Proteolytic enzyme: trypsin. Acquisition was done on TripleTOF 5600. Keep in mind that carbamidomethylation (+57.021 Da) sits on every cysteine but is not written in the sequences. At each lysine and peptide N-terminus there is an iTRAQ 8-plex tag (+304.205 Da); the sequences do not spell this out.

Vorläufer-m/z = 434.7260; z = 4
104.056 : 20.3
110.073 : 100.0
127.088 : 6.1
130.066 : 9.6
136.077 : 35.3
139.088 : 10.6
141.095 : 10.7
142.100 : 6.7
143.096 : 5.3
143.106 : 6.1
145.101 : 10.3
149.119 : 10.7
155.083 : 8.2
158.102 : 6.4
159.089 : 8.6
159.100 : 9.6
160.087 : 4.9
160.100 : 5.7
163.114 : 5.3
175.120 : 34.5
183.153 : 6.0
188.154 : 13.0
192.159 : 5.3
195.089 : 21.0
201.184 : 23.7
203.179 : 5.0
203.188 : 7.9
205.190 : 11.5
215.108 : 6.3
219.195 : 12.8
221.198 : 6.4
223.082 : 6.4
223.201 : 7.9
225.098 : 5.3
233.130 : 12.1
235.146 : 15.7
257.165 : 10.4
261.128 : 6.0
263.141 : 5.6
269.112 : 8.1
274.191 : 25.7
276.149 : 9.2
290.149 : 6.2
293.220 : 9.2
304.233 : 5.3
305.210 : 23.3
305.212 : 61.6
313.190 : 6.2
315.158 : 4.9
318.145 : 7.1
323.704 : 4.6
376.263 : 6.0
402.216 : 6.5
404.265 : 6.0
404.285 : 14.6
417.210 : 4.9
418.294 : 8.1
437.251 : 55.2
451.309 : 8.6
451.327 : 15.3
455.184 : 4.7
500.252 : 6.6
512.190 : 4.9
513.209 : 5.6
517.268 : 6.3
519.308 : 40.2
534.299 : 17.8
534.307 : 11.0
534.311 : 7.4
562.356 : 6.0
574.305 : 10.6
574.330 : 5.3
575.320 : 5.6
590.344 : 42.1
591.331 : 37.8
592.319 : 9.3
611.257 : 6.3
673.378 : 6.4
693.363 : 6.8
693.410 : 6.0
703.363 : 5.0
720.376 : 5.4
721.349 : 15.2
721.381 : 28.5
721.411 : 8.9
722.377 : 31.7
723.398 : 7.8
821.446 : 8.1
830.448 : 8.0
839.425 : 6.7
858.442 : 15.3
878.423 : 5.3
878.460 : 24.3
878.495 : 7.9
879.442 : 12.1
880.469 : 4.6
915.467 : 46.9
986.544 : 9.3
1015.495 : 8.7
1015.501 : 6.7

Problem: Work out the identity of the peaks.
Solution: {"y1 +R": 175.120, "y2 +V": 274.191, "y3 +Y": 437.251, "y4 +P": 534.307, "y5 +G": 591.331, "y6 +M": 722.377, "y7 +V": 821.446, "y8 +G": 878.460, "y9 +H": 1015.501, "b1 +V": 404.285, "b2 +D": 519.308, "b3 +A": 590.344, "b4 +M": 721.381, "b5 +H": 858.442, "b6 +G": 915.467, "y2-17": 257.165, "y4-17": 517.268, "y5-17": 574.305, "b4-18": 703.363, "a3": 562.356, "a5": 830.448, "GP-28 internal": 127.088, "GP internal": 155.083, "HG internal": 195.089, "YV-28 internal": 235.146, "YV internal": 263.141, "GPY internal": 318.145, "imm. H": 110.073, "imm. Y": 136.077, "intact tag": 305.212}

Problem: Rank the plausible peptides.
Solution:
1. VDAMHGVMGPYVR	0.99